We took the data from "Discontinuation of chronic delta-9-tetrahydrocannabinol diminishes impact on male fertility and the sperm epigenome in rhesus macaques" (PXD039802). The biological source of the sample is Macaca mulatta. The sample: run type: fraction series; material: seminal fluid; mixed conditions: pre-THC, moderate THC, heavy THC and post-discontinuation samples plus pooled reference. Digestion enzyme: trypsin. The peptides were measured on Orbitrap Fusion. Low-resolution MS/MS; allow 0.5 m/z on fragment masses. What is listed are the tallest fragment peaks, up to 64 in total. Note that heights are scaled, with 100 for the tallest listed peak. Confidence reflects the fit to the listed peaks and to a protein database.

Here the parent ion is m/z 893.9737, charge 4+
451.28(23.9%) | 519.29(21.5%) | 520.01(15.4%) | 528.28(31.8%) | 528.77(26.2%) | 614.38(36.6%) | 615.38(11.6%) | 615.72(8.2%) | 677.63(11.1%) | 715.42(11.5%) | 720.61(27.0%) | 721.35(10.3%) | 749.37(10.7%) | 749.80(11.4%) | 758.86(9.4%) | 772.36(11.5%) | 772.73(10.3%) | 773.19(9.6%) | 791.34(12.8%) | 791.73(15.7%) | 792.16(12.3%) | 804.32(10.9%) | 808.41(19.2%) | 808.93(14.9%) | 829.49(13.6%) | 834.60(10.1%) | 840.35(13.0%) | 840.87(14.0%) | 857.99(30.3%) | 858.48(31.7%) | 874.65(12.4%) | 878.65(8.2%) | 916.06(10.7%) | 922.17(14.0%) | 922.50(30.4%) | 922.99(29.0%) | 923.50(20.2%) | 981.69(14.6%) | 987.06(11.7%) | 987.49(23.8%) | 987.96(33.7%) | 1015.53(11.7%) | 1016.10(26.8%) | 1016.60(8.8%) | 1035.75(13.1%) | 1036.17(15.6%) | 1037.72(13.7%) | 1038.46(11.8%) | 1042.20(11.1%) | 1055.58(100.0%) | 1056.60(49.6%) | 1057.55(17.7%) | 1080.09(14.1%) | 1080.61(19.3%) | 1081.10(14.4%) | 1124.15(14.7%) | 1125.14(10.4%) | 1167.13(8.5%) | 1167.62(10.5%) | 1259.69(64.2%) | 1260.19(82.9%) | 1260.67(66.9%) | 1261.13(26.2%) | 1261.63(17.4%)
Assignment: (+304.21)-K(+304.21)GFYPSDIVVEWESSGQPENTYK(+304.21) (very high, 99%)
Modified residues: a TMTpro tag on the N-terminus, a TMTpro tag on K1 and a TMTpro tag on K23; Molecular formula: C145[13C]21H249N31[15N]6O49; Theoretical neutral mass: 3571.8657 Da; Precursor error: +0.0 ppm; Matched intensity: 34%; Bond coverage: 10 of 22; Measured neutral mass: 3571.866 Da; Specificity: one end was not made by the enzyme; Order not fixed by the main ion series: K1-V10, G16-Q17, P18-E19
Peak identities: 451.28 -> y1; 528.28 -> y6^2; 614.38 -> y2; 615.38 -> y2+i; 715.42 -> y3; 772.36 -> y11^2; 829.49 -> y4; 858.48 -> b10^2; 922.50 -> b11^2; 1015.53 -> b12^2; 1055.58 -> y6; 1056.60 -> y6+i; 1080.09 -> b13^2; 1167.13 -> b15^2; 1259.69 -> b17^2